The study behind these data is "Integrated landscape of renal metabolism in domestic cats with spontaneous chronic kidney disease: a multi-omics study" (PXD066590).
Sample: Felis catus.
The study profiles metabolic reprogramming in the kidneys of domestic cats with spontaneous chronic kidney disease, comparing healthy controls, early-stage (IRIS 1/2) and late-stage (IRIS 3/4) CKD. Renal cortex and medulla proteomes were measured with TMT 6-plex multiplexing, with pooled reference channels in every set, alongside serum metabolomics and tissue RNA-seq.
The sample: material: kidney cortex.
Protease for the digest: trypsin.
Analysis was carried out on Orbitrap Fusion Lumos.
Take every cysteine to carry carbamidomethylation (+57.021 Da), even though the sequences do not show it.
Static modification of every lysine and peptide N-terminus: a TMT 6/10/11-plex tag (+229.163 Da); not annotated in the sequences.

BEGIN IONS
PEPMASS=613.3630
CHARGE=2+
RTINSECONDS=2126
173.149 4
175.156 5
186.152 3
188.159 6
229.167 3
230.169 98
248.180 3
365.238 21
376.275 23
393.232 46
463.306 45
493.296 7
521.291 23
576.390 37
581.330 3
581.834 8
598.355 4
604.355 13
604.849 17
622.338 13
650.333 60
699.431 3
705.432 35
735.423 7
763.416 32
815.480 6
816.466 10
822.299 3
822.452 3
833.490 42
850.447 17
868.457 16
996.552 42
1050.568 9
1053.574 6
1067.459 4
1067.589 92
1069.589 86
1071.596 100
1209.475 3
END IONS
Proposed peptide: no reliable match